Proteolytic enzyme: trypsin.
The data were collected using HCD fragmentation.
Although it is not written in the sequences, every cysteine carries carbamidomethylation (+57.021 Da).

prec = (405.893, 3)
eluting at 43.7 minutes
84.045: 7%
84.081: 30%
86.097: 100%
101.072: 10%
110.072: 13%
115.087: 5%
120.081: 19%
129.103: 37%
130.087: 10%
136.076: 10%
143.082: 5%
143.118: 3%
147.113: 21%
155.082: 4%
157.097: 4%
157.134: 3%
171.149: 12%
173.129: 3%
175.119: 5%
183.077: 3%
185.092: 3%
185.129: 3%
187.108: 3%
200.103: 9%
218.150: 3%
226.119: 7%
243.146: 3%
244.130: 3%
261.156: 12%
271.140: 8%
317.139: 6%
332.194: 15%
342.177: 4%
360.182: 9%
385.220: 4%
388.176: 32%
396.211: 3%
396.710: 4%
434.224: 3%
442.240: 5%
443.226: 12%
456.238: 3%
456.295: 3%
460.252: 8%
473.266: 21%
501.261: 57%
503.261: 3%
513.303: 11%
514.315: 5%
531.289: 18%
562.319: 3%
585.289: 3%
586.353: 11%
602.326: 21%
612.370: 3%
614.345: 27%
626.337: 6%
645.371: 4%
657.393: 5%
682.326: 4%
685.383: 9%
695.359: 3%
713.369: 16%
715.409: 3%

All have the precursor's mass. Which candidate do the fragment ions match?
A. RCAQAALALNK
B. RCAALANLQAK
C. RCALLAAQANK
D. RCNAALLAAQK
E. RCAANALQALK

C fits best. Matched b and y ion counts: 4 for A, 4 for B, 12 for C, 2 for D and 4 for E.

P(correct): 0.99
Interpreted peaks:
  147.113 y1 +K
  261.156 y2 +N
  332.194 y3 +A
  460.252 y4 +Q
  531.289 y5 +A
  602.326 y6 +A
  715.409 y7 +L
  317.139 b2 +RC
  388.176 b3 +A
  501.261 b4 +L
  614.345 b5 +L
  685.383 b6 +A
  129.103 y1-H2O
  130.087 y1-NH3
  243.146 y2-H2O
  244.130 y2-NH3
  442.240 y4-H2O
  443.226 y4-NH3
  360.182 a3
  473.266 a4
  586.353 a5
  115.087 internal-AA-CO
  143.082 internal-AA
  157.134 internal-AL-CO
  185.129 internal-AL
  200.103 internal-AQ
  271.140 internal-AAQ
  342.177 internal-AAQA
  84.045 immonium Q-NH3
  84.081 immonium K-NH3
  86.097 immonium L/I
  101.072 immonium Q